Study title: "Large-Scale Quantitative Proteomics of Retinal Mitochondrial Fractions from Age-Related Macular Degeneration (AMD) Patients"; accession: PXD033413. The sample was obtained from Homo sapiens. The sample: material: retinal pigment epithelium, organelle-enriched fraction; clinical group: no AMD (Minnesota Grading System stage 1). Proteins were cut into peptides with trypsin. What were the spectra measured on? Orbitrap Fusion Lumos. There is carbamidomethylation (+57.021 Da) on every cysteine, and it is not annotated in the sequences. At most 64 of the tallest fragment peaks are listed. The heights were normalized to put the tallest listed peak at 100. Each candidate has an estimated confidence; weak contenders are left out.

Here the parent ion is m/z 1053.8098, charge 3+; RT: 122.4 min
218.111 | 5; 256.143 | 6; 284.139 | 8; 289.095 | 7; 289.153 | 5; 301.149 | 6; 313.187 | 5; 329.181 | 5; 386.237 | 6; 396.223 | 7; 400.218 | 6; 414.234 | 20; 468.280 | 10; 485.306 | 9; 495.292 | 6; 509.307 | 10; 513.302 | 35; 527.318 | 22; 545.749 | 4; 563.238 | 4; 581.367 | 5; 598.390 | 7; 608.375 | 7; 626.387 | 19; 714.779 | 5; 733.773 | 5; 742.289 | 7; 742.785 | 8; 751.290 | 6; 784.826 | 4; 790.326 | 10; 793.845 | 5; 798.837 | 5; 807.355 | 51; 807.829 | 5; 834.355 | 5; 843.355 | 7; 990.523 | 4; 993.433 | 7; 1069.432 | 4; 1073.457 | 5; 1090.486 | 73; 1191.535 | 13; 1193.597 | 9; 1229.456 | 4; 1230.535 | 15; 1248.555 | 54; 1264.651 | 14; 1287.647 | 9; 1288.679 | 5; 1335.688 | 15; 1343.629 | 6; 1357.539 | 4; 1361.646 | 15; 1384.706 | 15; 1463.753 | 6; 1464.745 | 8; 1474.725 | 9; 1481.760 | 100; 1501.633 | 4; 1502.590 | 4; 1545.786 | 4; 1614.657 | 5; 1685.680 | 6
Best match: SVCQEAEHQCQSGLALLGTPWPFNCNR (99%)
Mods: only the fixed ones
Molecular formula: C133H203N41O43S3
Theoretical neutral mass: 3158.4121 Da
Precursor mass error: -1.4 ppm
Intensity explained: 47%
Organism: Homo sapiens
Neutral mass: 3158.408 Da
Annotation:
218.111 | 5 [n/a]; 256.143 | 6 [int(PW-CO)]; 284.139 | 8 [int(PW)]; 289.095 | 7 [int(CQ)]; 289.153 | 5 [n/a]; 301.149 | 6 [n/a]; 313.187 | 5 [n/a]; 329.181 | 5 [n/a]; 386.237 | 6 [n/a]; 396.223 | 7 [n/a]; 400.218 | 6 [n/a]; 414.234 | 20 [n/a]; 468.280 | 10 [n/a]; 485.306 | 9 [n/a]; 495.292 | 6 [n/a]; 509.307 | 10 [n/a]; 513.302 | 35 [n/a]; 527.318 | 22 [n/a]; 545.749 | 4 [y8^2]; 563.238 | 4 [y4]; 581.367 | 5 [n/a]; 598.390 | 7 [n/a]; 608.375 | 7 [n/a]; 626.387 | 19 [n/a]; 714.779 | 5 [n/a]; 733.773 | 5 [n/a]; 742.289 | 7 [b13-H2O^2]; 742.785 | 8 [b13-NH3^2]; 751.290 | 6 [b13^2]; 784.826 | 4 [n/a]; 790.326 | 10 [y6-NH3]; 793.845 | 5 [n/a]; 798.837 | 5 [b14-H2O^2]; 807.355 | 51 [y6]; 807.829 | 5 [b14^2]; 834.355 | 5 [b15-H2O^2]; 843.355 | 7 [b15^2]; 990.523 | 4 [n/a]; 993.433 | 7 [y7]; 1069.432 | 4 [b9]; 1073.457 | 5 [y8-NH3]; 1090.486 | 73 [y8]; 1191.535 | 13 [y9]; 1193.597 | 9 [n/a]; 1229.456 | 4 [b10]; 1230.535 | 15 [y10-H2O]; 1248.555 | 54 [y10]; 1264.651 | 14 [n/a]; 1287.647 | 9 [n/a]; 1288.679 | 5 [n/a]; 1335.688 | 15 [n/a]; 1343.629 | 6 [y11-H2O]; 1357.539 | 4 [b11]; 1361.646 | 15 [y11]; 1384.706 | 15 [n/a]; 1463.753 | 6 [n/a]; 1464.745 | 8 [n/a]; 1474.725 | 9 [y12]; 1481.760 | 100 [n/a]; 1501.633 | 4 [n/a]; 1502.590 | 4 [n/a]; 1545.786 | 4 [y13]; 1614.657 | 5 [b14]; 1685.680 | 6 [b15]
Probable second peptide in the scan: VTGAALIPPPGGTSLTSLGQAAQ (2+), giving y2 218.111, b4 329.181, b5 400.218, b6 513.302, b7 626.387, y14 1287.647, y15 1384.706, y16 1481.760